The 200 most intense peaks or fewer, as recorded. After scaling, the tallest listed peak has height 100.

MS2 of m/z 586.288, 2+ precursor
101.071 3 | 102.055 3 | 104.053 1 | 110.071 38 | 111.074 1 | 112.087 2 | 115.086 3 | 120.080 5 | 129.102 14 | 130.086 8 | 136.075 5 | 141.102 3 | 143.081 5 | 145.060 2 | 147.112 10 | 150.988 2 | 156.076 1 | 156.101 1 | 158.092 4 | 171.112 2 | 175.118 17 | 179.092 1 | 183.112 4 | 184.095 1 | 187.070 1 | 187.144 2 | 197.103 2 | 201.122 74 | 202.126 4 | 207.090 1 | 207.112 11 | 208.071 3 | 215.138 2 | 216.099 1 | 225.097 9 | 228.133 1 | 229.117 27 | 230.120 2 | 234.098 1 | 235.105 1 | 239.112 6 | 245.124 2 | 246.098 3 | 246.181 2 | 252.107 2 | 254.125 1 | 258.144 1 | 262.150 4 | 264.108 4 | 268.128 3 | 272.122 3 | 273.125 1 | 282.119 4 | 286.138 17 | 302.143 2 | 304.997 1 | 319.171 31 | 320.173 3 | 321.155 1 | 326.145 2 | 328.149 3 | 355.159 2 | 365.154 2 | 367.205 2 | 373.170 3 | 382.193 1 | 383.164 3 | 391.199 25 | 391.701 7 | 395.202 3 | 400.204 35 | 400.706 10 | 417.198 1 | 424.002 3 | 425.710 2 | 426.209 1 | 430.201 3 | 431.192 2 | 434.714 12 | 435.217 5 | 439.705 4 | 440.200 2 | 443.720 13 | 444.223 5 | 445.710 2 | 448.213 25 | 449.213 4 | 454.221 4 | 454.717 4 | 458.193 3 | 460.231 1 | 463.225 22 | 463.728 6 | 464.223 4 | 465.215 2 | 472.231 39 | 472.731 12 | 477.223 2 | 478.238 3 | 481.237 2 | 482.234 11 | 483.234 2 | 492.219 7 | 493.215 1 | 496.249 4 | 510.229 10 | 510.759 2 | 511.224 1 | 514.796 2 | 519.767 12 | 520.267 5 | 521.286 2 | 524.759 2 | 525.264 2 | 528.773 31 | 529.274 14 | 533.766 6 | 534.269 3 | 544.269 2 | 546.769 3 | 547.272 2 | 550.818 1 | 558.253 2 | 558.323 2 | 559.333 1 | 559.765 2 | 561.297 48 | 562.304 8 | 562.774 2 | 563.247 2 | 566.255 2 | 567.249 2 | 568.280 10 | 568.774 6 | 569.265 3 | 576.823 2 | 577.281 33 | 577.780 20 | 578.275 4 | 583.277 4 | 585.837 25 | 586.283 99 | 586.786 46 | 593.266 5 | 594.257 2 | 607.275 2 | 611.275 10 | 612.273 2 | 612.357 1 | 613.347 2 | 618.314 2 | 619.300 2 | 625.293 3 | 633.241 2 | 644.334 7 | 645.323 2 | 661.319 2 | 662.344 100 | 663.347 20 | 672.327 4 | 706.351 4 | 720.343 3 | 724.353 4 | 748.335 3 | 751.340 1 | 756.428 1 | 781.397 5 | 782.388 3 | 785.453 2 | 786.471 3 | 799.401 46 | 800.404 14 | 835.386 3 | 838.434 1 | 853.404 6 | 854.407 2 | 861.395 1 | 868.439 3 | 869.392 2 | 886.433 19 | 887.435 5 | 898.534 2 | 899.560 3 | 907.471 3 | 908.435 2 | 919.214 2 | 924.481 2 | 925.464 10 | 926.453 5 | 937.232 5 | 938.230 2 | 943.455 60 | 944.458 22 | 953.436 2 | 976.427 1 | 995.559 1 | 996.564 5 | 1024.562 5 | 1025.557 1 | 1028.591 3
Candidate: DLGSHTLEGSR, probability 99%
PTMs: none | Elemental formula: C47H78N16O19 | Monoisotopic mass: 1170.5629 Da | Backbone bonds with an ion: 10 of 10 | Protein's organism: Vibrio cholerae | Observed mass: 1170.561 Da
Peak labels: imm. E (102.055) | imm. H (110.071) | imm. H M+1 (111.074) | imm. R-NH3 (112.087) | internal GS (145.060) | y1-NH3 (158.092) | internal LG (171.112) | y1 (175.118) | internal EG (187.070) | internal TL-CO (187.144) | internal SH-CO (197.103) | a2 (201.122) | a2 M+1 (202.126) | internal TL (215.138) | internal SH (225.097) | b2 (229.117) | b2 M+1 (230.120) | internal HT (239.112) | y2-NH3 (245.124) | a3 (258.144) | y2 (262.150) | internal GSH-H2O (264.108) | b3-H2O (268.128) | internal GSH (282.119) | b3 (286.138) | y3-NH3 (302.143) | y3 (319.171) | y3 M+1 (320.173) | internal SHT (326.145) | b4-H2O (355.159) | b4 (373.170) | internal GSHT (383.164) | y7-H2O++ (391.199) | y7-H2O++ M+1 (391.701) | internal LGSH (395.202) | y7++ (400.204) | y7++ M+1 (400.706) | y4-H2O (430.201) | y8-H2O++ (434.714) | y8-H2O++ M+1 (435.217) | y8++ (443.720) | y8++ M+1 (444.223) | y4 (448.213) | y4 M+1 (449.213) | y9-H2O++ (463.225) | y9-H2O++ M+1 (463.728) | y9++ (472.231) | y9++ M+1 (472.731) | internal HTLE (481.237) | a5 (482.234) | a5 M+1 (483.234) | b5-H2O (492.219) | b5 (510.229) | y10-H2O++ (519.767) | y10-H2O++ M+1 (520.267) | y10++ (528.773) | y10++ M+1 (529.274) | y5-NH3 (544.269) | y5 (561.297) | y5 M+1 (562.304) | parent-H2O++ (577.281) | parent-H2O++ M+1 (577.780) | a6 (583.277) | parent++ (586.283) | parent++ M+1 (586.786) | b6-H2O (593.266) | b6 (611.275) | y6-H2O (644.334) | y6-NH3 (645.323) | y6 (662.344) | y6 M+1 (663.347) | b7-H2O (706.351) | b7 (724.353) | y7-H2O (781.397) | y7 (799.401) | y7 M+1 (800.404) | b8-H2O (835.386) | b8 (853.404) | b8 M+1 (854.407) | y8 (886.433) | y8 M+1 (887.435) | y9 (943.455) | y9 M+1 (944.458)

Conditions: The sample was taken from Vibrio cholerae O1 biovar El Tor str. N16961. Recorded for this sample: material: cell lysate immunoprecipitate; genotype: wild type with SPA-tagged vcdP over-expression plasmid; treatment: anti-FLAG pull-down; medium: LB; time: mid-log phase. Peptides were produced with trypsin as the protease. Instrument: Q Exactive Plus, HCD.